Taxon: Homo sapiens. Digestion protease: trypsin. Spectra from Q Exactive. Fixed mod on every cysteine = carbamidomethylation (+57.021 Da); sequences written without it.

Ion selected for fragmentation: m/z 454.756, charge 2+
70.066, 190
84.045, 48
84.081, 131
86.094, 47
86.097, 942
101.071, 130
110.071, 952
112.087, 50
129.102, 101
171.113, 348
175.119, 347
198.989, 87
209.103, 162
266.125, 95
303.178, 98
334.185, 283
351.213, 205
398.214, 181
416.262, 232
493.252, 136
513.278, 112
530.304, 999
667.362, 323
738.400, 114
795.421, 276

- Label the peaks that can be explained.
  - 175.119: y1+
- 303.178: y2+
- 416.262: y3+
- 530.304: y4+
- 667.362: y5+
- 334.185: y5++
- 738.400: y6+
- 795.421: y7+
- 398.214: y7++
- 171.113: b2+
- 493.252: b5+
- 513.278: y4-NH3+
- 209.103: int AH
- 266.125: int GAH
- 84.045: imm Q-NH3
- 86.097: imm L/I
- 101.071: imm Q
- 110.071: imm H
- 112.087: imm R-NH3

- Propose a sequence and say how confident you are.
  LGAHNIQR
Chance of being right: 99%

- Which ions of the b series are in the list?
  b2 and b5.

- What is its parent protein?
  Cathepsin G (CTSG, P08311), residues 74 to 81.